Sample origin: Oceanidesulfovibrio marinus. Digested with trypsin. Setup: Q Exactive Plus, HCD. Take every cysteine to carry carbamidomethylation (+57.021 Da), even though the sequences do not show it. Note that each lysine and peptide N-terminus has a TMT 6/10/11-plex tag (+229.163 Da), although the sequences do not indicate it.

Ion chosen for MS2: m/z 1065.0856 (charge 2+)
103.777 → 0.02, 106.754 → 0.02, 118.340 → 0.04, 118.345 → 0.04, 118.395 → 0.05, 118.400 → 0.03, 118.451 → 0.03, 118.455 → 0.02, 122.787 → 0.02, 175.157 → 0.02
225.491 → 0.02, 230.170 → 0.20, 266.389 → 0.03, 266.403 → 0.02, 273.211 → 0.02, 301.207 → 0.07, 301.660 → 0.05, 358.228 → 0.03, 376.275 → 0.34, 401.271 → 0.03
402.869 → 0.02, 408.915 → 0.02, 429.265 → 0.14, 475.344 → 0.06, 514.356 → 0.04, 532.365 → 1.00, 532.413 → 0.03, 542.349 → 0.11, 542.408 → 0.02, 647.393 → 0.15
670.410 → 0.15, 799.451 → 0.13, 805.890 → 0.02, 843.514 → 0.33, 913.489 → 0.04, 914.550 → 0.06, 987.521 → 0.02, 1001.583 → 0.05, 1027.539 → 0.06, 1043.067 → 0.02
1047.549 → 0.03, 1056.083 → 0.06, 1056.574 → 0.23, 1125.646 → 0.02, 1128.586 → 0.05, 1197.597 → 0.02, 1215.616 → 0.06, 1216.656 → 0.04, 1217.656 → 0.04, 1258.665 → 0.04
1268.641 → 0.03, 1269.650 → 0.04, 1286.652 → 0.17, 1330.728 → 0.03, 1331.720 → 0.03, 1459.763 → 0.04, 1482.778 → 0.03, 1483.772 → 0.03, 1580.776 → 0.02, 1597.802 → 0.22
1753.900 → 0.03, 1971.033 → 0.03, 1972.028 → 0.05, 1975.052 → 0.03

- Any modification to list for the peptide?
  Yes. What should be reported: deamidation on N14.

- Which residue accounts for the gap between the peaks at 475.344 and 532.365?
  They sit 57.021 apart, and that matches glycine (G) (residue mass 57.021).

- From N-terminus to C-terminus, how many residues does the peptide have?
  Number of residues: 17.

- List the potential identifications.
  1) AGALQENNTSAPVN[Deamidated]GVK - 0.99

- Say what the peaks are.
  m/z 532.365: y3
m/z 376.275: y1
m/z 843.514: y6
m/z 1056.574: parent-NH3²⁺
m/z 1597.802: b14
m/z 230.170: tag ion
m/z 1286.652: b11
m/z 647.393: y4
m/z 670.410: b5
m/z 429.265: b3
m/z 799.451: b6
m/z 542.349: b4
m/z 301.207: b1
m/z 1215.616: b10
m/z 475.344: y2
m/z 1027.539: b8
m/z 914.550: y7
m/z 1056.083: parent-H2O²⁺
m/z 1128.586: b9
m/z 1001.583: y8
m/z 913.489: b7
m/z 1258.665: a11
m/z 514.356: y3-H2O
m/z 1269.650: b11-H2O iso1
m/z 1459.763: y12
m/z 1331.720: y11 iso1
m/z 1330.728: y11
m/z 358.228: b2
m/z 1268.641: b11-H2O
m/z 1753.900: b16
m/z 1483.772: b13 iso1
m/z 1482.778: b13
m/z 401.271: a3
m/z 1580.776: b14-NH3
m/z 273.211: a1
m/z 1197.597: b10-H2O

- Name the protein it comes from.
  Iron-sulfur cluster carrier protein (DQK91_17290, A0A6P1ZEL3), residues 285 to 301.